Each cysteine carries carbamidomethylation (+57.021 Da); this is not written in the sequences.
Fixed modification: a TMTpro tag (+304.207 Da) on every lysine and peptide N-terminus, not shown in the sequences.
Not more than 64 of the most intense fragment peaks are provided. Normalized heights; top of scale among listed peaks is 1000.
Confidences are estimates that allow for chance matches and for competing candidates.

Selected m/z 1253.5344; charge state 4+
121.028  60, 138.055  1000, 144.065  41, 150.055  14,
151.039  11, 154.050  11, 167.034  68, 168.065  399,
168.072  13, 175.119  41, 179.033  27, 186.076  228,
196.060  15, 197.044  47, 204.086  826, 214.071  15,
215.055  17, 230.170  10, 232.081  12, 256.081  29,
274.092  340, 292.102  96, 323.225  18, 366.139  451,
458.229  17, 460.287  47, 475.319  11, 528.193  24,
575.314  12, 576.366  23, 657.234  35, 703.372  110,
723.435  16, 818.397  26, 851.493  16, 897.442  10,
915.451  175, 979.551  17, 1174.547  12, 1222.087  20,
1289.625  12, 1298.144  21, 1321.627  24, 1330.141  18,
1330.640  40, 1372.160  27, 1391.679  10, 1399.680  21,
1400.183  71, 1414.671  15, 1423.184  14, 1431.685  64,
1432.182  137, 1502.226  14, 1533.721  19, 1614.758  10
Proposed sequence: GLTFQQNASSM[Oxidation]CVPDQDTAIR, glycosylated (about 2352 Da of glycan, composition uncertain)
Posterior probability: 0.90
Observed mass: 5010.108 Da
Ions assigned: ox HexNAc fragment at 138.055; ox HexNAc fragment at 144.065; ox HexNAc-2H2O at 168.065; y(1) at 175.119; ox HexNAc-H2O at 186.076; ox HexNAc at 204.086; ox NeuAc-H2O at 274.092; ox NeuAc at 292.102; ox HexHexNAc at 366.139; y(8)++ at 458.229; y(4) at 460.287; b(2) at 475.319; ox Hex2HexNAc at 528.193; y(5) at 575.314; b(3) at 576.366; ox HexHexNAcNeuAc at 657.234; y(6) at 703.372; b(4) at 723.435; y(7) at 818.397; b(5) at 851.493; y(8)-H2O at 897.442; y(8) at 915.451; b(6) at 979.551; y(10) at 1174.547; Y0++ at 1330.141; Y0++ isotope at 1330.640; Y1++ at 1431.685; Y1++ isotope at 1432.182

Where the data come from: The sample was prepared from Homo sapiens. The digesting enzyme was trypsin. Which instrument and fragmentation? Orbitrap Exploris 480 and HCD.